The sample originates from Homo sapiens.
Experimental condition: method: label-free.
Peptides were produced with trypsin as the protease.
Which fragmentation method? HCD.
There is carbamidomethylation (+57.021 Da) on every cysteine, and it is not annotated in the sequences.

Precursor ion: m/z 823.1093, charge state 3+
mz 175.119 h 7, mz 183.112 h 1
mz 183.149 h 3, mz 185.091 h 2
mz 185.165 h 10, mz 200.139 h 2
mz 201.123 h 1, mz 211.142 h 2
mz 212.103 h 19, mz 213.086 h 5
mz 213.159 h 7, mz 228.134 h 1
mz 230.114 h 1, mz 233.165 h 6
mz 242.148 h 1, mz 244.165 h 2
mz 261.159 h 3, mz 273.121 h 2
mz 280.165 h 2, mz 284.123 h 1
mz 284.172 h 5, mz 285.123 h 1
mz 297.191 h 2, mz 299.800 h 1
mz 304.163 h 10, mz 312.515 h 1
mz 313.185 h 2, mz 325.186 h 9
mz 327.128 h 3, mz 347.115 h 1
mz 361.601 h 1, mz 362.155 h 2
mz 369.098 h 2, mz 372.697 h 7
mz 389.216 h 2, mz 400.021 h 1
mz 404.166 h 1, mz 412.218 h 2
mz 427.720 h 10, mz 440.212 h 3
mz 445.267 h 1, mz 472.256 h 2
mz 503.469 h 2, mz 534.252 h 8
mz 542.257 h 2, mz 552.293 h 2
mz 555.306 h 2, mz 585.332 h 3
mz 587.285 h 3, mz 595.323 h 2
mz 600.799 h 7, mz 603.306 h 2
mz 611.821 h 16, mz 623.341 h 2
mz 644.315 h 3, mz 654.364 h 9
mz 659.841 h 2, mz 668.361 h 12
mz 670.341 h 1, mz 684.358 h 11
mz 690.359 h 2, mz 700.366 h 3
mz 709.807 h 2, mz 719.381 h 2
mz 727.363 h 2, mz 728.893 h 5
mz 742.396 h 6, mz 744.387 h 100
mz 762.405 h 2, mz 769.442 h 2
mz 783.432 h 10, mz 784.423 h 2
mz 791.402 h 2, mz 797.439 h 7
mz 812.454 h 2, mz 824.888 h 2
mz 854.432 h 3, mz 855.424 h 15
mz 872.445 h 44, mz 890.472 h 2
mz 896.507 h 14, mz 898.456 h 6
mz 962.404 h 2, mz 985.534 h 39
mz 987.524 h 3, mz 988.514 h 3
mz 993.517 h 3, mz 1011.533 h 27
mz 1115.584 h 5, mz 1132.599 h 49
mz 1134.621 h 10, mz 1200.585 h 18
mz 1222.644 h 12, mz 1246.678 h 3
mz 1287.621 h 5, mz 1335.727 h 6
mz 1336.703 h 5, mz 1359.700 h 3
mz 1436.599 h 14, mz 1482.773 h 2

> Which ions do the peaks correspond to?
175.119: y1; 304.163: y2; 534.252: y4; 744.387: y6; 372.697: y6^2+; 872.445: y7; 985.534: y8; 1132.599: y9; 623.341: y10^2+; 728.893: y12^2+; 211.142: b2; 555.306: b5; 684.358: b6; 797.439: b7; 896.507: b8; 1011.533: b9; 1222.644: b11; 611.821: b11^2+; 1335.727: b12; 668.361: b12^2+; 1482.773: b13; 727.363: y6-17; 854.432: y7-18; 855.424: y7-17; 427.720: y7-18^2+; 1115.584: y9-17; 280.165: b3-18; 993.517: b9-18; 603.306: b11-17^2+; 659.841: b12-17^2+; 183.149: a2; 769.442: a7; 185.091: internal PS; 185.165: internal LV-28; 200.139: internal NI-28; 212.103: internal PN; 213.086: internal DP; 213.159: internal LV; 228.134: internal NI; 233.165: internal IF-28; 242.148: internal IQ; 261.159: internal IF; 313.185: internal PSK; 325.186: internal PNI; 327.128: internal DPN; 389.216: internal FIQ; 440.212: internal DPNI; 472.256: internal PNIF

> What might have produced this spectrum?
  LPSKEELVDPNIFIQPITEER: 99%

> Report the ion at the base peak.
At m/z 744.387 the ion is y6, which denotes the last 6 residues (PITEER), charge 1+.

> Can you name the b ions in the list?
b2, b5, b6, b7, b8, b9, b11, b12 and b13.

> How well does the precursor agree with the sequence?
Calculated m/z 823.1075 implies an error of +2.2 ppm.

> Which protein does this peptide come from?
Chromodomain-helicase-DNA-binding protein 9 (CHD9, Q3L8U1), residues 1900 to 1920.